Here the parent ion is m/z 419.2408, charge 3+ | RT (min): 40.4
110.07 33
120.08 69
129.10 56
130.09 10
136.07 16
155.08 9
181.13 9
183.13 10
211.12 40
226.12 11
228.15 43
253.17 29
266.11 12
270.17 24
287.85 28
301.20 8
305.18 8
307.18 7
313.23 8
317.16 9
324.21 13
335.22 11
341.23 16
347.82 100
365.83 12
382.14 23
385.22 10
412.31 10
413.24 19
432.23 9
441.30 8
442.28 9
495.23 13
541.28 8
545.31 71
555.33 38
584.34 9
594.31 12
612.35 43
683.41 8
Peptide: ARLVDGVLRAEG
Conf.: near certain
Modifications: none | Monoisotopic mass: 1254.7044 Da | Mass error: -3.1 ppm | Backbone bonds with an ion: 6 of 11 | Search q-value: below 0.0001 | Measured neutral mass: 1254.701 Da
Assigned peaks:
b2-NH3	211.12
b2	228.15
b3-NH3	324.21
b3	341.23
precursor-H2O+++	413.24
y4	432.23
y5	545.31
b5	555.33
b6	612.35

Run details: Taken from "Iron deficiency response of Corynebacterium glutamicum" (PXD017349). Source species: Corynebacterium glutamicum ATCC 13032. Sample details: strain: ATCC 13032; genotype: wild type; material: cells; medium: glucose minimal medium; time: late exponential phase; treatment: regular iron; dose: 36 µM iron. Protease for the digest: trypsin. Instrument of acquisition: TripleTOF 6600.